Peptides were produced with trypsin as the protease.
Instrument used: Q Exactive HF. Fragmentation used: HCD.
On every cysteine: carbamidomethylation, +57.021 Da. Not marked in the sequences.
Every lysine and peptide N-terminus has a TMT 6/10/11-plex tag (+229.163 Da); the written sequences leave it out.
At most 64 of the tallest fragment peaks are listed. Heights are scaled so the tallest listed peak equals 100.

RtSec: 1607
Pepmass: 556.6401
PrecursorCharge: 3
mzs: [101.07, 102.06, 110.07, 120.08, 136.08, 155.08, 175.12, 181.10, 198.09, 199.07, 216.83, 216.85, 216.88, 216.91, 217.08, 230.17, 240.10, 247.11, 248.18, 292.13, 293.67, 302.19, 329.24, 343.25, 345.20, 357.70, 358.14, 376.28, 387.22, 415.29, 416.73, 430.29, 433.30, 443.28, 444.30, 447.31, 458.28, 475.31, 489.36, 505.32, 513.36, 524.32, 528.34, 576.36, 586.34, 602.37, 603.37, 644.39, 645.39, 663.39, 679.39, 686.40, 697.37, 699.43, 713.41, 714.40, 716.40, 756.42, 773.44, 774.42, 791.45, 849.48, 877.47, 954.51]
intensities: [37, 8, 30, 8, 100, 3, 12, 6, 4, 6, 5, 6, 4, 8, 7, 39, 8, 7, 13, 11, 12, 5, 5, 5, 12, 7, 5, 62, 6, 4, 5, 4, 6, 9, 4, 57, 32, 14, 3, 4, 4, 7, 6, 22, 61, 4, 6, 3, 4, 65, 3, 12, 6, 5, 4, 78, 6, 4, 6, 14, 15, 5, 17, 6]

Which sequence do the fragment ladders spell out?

The precursor appears at m/z 556.6401 with charge 3+; its neutral mass is 1666.898 Da.

Starting from water plus a proton (19.018), the y series reads from the C-terminus:
y1 376.28: +357.26 = K(+229.16)
y2 447.31: +71.03 = A
y3 576.36: +129.05 = a mass that would fit E
y4 663.39: +87.03 = S
y5 791.45: +128.06 = Q
y6 954.51: +163.06 = Y
Beyond the last y ion, up to the whole peptide (MH+): 713.40 = residues not identified by this step

We read the b series from the N-terminus, starting from a proton (1.007):
b1 345.20: +344.19 = D with the terminal +229.16
b2 458.28: +113.08 = L/I
b3 586.34: +128.06 = Q
b4 714.40: +128.06 = Q
b5 877.47: +163.07 = Y

So far the sequence reads DLQQYQS[129.05]AK, with masses in place of the unread parts. Leu and Ile weigh the same, so both are written L.

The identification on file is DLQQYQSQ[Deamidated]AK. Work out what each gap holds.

129.05: Q[Deamidated], 129.043 by calculation
The peptide's calculated mass is 1666.893 Da.

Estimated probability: 99%
Annotated peaks: 101.07 -> immonium Q, 136.08 -> immonium Y, 199.07 -> internal SQ[Deamidated]-H2O, 217.08 -> internal SQ[Deamidated], 230.17 -> cleaved tag, 292.13 -> internal QY, 345.20 -> b1, 376.28 -> y1, 387.22 -> y5-H2O++, 430.29 -> a2, 447.31 -> y2, 458.28 -> b2, 576.36 -> y3, 586.34 -> b3, 663.39 -> y4, 686.40 -> a4, 697.37 -> b4-NH3, 714.40 -> b4, 773.44 -> y5-H2O, 774.42 -> y5-NH3, 791.45 -> y5, 877.47 -> b5, 954.51 -> y6